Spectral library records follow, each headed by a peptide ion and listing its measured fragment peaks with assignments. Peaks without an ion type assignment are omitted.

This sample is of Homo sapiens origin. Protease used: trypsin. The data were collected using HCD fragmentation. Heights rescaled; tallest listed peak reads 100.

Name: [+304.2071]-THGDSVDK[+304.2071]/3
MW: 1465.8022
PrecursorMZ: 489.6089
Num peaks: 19
110.071 96 H immonium
260.088 7 internal GDS
272.164 40 b2++
300.675 22 b3++
305.215 21 whole tag
349.182 8 b4-H2O++
358.188 100 b4++
378.268 6 a1
392.700 68 b5-H2O++
401.705 37 b5++
406.263 49 b1
451.234 6 b6++
451.321 46 y1
515.326 6 a2
543.321 20 b2
566.345 75 y2
665.414 15 y3
715.372 10 b4
752.447 14 y4
Estimated probability: 0.99